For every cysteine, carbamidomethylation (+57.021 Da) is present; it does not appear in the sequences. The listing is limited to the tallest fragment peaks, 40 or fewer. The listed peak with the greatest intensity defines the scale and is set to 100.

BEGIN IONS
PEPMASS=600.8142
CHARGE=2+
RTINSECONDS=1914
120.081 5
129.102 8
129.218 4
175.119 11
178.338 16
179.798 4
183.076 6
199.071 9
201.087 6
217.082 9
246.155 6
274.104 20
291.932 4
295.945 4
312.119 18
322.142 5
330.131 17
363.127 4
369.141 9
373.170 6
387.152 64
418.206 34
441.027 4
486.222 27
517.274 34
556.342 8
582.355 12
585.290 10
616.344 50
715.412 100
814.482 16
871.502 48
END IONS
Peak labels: y7 715.412, b4 387.152, y6 616.344, y9 871.502, y4 418.206, y5 517.274, b5 486.222, int(SEG) 274.104, b3-H2O 312.119, b3 330.131, y8 814.482, y1 175.119, b6 585.290, b4-H2O 369.141, int(SE) 217.082, int(SE-H2O) 199.071, b2-H2O 183.076, b2 201.087, int(SEGV) 373.170
Peptide call: (ac)-ASEGVVVVGGER
Posterior probability: 99%
Also possible: none close
Modified residues: acetylation on the N-terminus | Precursor error: -0.6 ppm | Intensity explained: 85% | Measured neutral mass: 1199.614 Da

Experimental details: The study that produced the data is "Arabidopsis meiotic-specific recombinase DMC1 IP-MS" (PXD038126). The sample was prepared from Arabidopsis thaliana. Conditions of this sample: treatment: anti-FLAG immunoprecipitation. Proteins were subjected to digestion with trypsin. The peptide ions were fragmented by HCD; the mass spectrometer was Orbitrap Fusion Lumos.